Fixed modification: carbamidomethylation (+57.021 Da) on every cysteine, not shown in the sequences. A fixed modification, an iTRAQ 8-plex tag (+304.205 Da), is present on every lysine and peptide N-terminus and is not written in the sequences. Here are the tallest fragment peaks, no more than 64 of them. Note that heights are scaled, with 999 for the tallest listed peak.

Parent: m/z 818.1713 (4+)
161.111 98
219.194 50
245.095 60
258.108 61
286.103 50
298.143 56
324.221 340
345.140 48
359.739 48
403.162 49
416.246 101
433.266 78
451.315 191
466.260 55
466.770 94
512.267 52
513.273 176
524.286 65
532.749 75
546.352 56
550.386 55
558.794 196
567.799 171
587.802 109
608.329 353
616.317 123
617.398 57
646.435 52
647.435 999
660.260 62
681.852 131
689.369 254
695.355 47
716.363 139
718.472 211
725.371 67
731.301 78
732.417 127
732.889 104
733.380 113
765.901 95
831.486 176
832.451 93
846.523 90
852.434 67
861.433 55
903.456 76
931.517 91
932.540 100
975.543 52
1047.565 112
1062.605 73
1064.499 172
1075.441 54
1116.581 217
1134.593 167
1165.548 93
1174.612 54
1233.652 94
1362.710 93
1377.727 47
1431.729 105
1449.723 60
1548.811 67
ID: QIADVTDSVESVQESPM(ox)ASEQAPVK 99%
Modifications: oxidation on M17 | Chemical formula: C124[13C]14H229N35[15N]2O51S | Precursor mass error: -1.0 ppm | Matched intensity: 57% | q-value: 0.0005 | Protein match: CS domain-containing protein (PTTT1_LOCUS4428, A0A8J9SNE4) | Residues: 63-87 | Neutral mass: 3268.656 Da | Order not fixed by the main ion series: Q13-E14, P16-A18, S19-E20
Matched peaks: {"245.10": "int PM(ox)", "258.11": "int QE", "324.22": "y(3) 2+", "345.14": "int QES", "359.74": "y(4) 2+", "403.16": "int SPM(ox)A", "433.27": "b(1)", "451.32": "y(1)", "546.35": "b(2)", "550.39": "y(2)", "617.40": "b(3)", "647.44": "y(3)", "660.26": "int PM(ox)ASEQ", "689.37": "y(10) 2+", "718.47": "y(4)", "732.42": "b(4)", "732.89": "y(11) 2+", "831.49": "b(5)", "846.52": "y(5)", "852.43": "y(13)-H2O 2+", "861.43": "y(13) 2+", "932.54": "b(6)", "1047.57": "b(7)", "1062.61": "y(7)", "1116.58": "b(8)-H2O", "1134.59": "b(8)", "1233.65": "b(9)", "1362.71": "b(10)", "1377.73": "y(10)", "1431.73": "b(11)-H2O", "1449.72": "b(11)", "1548.81": "b(12)"}

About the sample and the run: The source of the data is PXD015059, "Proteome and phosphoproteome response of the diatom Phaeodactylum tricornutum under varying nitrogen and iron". Sampled organism(s): Phaeodactylum tricornutum. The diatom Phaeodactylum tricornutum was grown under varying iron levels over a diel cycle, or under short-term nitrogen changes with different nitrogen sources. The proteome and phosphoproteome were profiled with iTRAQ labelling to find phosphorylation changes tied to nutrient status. Recorded for this sample: material: cells. Protein digestion was performed with trypsin. The data come from LTQ Orbitrap Velos.